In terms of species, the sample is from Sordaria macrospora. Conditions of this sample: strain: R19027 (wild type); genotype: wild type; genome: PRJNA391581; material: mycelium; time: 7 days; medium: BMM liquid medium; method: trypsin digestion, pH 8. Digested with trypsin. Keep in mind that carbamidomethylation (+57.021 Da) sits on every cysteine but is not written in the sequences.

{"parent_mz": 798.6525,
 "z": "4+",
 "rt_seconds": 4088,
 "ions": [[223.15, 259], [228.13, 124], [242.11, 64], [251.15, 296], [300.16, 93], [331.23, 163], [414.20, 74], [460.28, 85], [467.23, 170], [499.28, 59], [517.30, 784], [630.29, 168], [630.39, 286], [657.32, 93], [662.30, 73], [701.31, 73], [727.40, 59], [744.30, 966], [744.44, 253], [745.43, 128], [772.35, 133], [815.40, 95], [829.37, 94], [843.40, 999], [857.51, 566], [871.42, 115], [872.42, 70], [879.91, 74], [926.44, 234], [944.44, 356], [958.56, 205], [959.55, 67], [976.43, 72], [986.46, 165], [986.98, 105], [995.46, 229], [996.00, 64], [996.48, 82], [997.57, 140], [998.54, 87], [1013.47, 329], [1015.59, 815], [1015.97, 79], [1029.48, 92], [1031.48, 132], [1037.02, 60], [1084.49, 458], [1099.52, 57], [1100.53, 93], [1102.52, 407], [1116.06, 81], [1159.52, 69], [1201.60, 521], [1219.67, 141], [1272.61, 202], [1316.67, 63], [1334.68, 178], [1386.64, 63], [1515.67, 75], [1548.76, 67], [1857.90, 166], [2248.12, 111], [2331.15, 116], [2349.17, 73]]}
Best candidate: HISEYNVTSAVANEKDVDGFGTLNIGELAK 0.99
Monoisotopic mass: 3190.5782 Da
Precursor mass error: +0.8 ppm
Matched intensity: 76%
Backbone bonds with an ion: 22 of 29
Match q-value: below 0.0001
Protein's organism: Sordaria macrospora
Measured neutral mass: 3190.581 Da
Stretches of unproven order: H1-I2, S3-E4, N6-V7, E14-K15, G19-F20, L28-K30
Fragment assignments:
331.23: y3
460.28: y4
517.30: y5
630.39: y6
744.44: y7
857.51: y8
958.56: y9
1015.59: y10
1219.67: y12
1334.68: y13
1548.76: y15
996.00: y19++
2248.12: y22
2349.17: y23
251.15: b2
467.23: b4
630.29: b5
843.40: b7
944.44: b8
1031.48: b9
1102.52: b10
1201.60: b11
1272.61: b12
1386.64: b13
879.91: b16++
1857.90: b17
986.98: b18++
499.28: y5-H2O
727.40: y7-NH3
997.57: y10-H2O
998.54: y10-NH3
1316.67: y13-H2O
1037.02: y20-NH3++
1116.06: y22-NH3++
2331.15: y23-H2O
926.44: b8-H2O
1013.47: b9-H2O
1084.49: b10-H2O
1159.52: b22-NH3++
815.40: a7
228.13: internal LN
300.16: internal IGE
414.20: internal VANE